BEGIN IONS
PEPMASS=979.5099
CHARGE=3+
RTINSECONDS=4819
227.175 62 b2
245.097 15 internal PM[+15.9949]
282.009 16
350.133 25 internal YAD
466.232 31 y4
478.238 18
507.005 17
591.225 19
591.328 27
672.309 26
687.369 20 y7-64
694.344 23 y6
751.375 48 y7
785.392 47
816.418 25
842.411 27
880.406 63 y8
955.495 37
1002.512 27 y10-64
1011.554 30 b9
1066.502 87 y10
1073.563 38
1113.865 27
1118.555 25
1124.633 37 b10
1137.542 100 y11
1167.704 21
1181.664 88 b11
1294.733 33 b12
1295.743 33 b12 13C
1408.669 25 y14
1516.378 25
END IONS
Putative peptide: ILIPM[+15.9949]INEAIGIYADGVASVEGIDTAM[+15.9949]K
Confidence: good, 90%
Modifications: oxidation on M5 and oxidation on M27
Explained intensity: 66%
Bonds covered: 12 of 27
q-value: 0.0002
Taxon: Anaerostipes caccae
Neutral mass: 2935.508 Da
Residues the ladder does not order: I3-A9, Y13-A14, D15-V17, S19-V20, I23-D24, T25-K28

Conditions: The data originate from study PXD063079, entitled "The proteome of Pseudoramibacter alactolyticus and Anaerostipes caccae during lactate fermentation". Organisms in this study: Anaerostipes caccae and Pseudoramibacter alactolyticus. The proteins had been digested by trypsin. Instrument used: Q Exactive. Fragmentation used: HCD.